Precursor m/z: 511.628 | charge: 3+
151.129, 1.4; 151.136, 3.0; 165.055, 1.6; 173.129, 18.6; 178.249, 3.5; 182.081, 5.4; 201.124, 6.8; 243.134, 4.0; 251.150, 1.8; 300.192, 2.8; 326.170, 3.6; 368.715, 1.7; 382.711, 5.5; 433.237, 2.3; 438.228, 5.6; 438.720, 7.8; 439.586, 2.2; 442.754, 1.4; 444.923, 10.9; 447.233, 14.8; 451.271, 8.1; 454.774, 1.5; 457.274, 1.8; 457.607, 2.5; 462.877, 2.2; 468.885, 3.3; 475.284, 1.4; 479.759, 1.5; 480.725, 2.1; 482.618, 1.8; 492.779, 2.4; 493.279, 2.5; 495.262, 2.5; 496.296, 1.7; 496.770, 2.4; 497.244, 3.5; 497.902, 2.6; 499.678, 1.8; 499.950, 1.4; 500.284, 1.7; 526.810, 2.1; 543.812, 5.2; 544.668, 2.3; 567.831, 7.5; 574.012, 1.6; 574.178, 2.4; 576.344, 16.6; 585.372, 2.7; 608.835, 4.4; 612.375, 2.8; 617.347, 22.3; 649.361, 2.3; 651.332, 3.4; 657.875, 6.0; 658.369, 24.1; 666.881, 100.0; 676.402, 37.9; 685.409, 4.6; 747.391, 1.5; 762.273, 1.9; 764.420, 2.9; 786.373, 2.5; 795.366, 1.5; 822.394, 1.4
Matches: {"SIVFHRKKNLQY": "secure, 99%"}
Modifications: none; Molecular formula: C71H113N21O17; Matched intensity: 59%; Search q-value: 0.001; Source protein: GTP-binding nuclear protein Ran (RAN, P62826); Taxon: Homo sapiens; Observed mass: 1531.862 Da; Residues whose order the peaks leave open: R6-L10
Explained peaks:
a2	173.13
y1	182.08
b2	201.12
b3	300.19
y10^3	444.92
y7^2	475.28
y11^3	482.62
y8^2	543.81
y9-NH3^2	608.84
b10^2	612.38
y9^2	617.35
y10-NH3^2	658.37
y10^2	666.88
b11^2	676.40

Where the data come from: Sample from Homo sapiens. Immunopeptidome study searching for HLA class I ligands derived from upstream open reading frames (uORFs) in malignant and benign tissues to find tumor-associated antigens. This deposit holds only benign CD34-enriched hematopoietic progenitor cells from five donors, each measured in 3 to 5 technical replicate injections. Enzyme: none (no digestion step). Ions fragmented via CID.